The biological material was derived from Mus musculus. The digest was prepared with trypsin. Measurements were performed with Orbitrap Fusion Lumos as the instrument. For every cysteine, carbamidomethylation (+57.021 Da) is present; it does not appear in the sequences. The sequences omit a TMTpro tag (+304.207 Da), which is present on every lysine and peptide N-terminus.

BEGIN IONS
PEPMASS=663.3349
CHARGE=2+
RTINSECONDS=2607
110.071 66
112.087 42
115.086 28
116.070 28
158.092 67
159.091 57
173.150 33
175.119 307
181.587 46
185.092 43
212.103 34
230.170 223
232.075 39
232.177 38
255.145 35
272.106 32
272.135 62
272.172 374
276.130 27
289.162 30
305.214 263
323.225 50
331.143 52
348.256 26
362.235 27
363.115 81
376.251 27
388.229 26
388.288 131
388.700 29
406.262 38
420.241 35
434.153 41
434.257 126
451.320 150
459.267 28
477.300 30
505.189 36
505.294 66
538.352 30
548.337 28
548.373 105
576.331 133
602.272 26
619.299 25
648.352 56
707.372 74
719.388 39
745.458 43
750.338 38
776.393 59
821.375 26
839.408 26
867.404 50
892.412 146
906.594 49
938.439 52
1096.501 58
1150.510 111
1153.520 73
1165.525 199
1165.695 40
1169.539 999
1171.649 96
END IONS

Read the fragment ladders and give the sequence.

The precursor at m/z 663.3349 with charge 2+ has a neutral mass of 1324.655 Da.

The y series goes from the C-terminus, and its starting value is water plus a proton (19.018):
y1 175.119: +156.101 = R
y2 289.162: +114.043 = N
y3 388.229: +99.067 = V
y4 459.267: +71.038 = A
y5 619.299: +160.032 = C(+57.02)
y6 750.338: +131.039 = M
y7 821.375: +71.037 = A
y8 892.412: +71.037 = A
What remains between the final y ion and the whole peptide (MH+)? 433.25 = E with the terminal +304.21

b ladder as read from the N-terminus, with a proton (1.007) as the base:
b1 434.257: +433.250 = E with the terminal +304.21
b2 505.294: +71.037 = A
b3 576.331: +71.037 = A
b4 707.372: +131.041 = M
b5 867.404: +160.032 = C(+57.02)
b6 938.439: +71.035 = A
From the last b ion to the whole peptide (MH+, less water): 369.21 = an open gap

The peptide comes out as EAAMCAVNR, calculated mass 1324.655 Da.

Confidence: 99%
Assigned peaks:
y(1)	175.12
intact tag	305.21
y(8)	892.41
b(3)	576.33
b(1)	434.26
int AMC	363.12
b(4)	707.37
y(1)-NH3	158.09
b(2)	505.29
y(2)-NH3	272.14
b(6)	938.44
int CAV	331.14
b(5)	867.40
imm(R-NH3)	112.09
int AAMC	434.15
y(6)	750.34
a(1)	406.26
y(2)	289.16
a(2)	477.30
a(3)	548.34
y(4)	459.27
y(5)-NH3	602.27
y(7)	821.38
y(3)	388.23
a(5)	839.41
y(5)	619.30